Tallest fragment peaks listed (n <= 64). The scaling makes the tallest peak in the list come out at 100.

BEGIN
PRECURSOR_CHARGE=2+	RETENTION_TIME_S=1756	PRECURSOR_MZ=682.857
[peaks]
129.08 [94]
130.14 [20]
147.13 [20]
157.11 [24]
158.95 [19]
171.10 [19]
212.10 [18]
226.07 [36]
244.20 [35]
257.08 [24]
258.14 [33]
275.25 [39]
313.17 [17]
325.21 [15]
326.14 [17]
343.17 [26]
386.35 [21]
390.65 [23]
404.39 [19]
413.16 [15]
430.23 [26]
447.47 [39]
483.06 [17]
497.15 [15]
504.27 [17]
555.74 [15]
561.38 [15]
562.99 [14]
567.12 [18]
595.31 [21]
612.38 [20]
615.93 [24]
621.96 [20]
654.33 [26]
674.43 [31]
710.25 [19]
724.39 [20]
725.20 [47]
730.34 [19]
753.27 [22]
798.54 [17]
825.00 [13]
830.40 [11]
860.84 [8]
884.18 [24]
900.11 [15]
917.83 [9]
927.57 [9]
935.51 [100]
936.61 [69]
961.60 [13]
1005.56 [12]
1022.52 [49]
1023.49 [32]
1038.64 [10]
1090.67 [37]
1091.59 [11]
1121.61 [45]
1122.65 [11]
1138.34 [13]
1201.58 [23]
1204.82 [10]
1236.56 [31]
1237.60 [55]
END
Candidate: KDVSPLSAYEQK (99%)
Chemical formula: C60H97N15O21; Calculated mass: 1363.6983 Da; Share of listed intensity explained: 56%; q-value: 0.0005; Protein's organism: Mus musculus; Measured neutral mass: 1363.699 Da; Residues whose order the peaks leave open: P5-L6, S7-A8
What each peak is: 129.08: y1-H2O, 147.13: y1, 226.07: b2-H2O, 244.20: b2, 257.08: y2-H2O, 258.14: y2-NH3, 275.25: y2, 325.21: b3-H2O, 326.14: b3-NH3, 343.17: b3, 413.16: b4-NH3, 430.23: b4, 561.38: y10 2+, 612.38: a6, 725.20: y6, 798.54: b8, 935.51: y8, 936.61: y8 M+1, 961.60: b9, 1022.52: y9, 1023.49: y9 M+1, 1090.67: b10, 1091.59: b10 M+1, 1121.61: y10, 1122.65: y10 M+1, 1201.58: b11-NH3, 1236.56: y11

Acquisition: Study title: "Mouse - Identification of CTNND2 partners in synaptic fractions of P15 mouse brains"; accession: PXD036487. Species of origin: Mus musculus. Brain subcellular fractionation gave CHAPS-solubilised synaptic membranes; co-IP used anti-CTNND2 or IgG cross-linked to protein G magnetic beads; on-bead trypsin/LysC digestion; C18 StageTip desalting; LC-MS/MS on an Orbitrap Fusion. Protease for the digest: trypsin. Data were collected with HCD fragmentation on Orbitrap Fusion. Fragment m/z values are accurate only to about 0.5.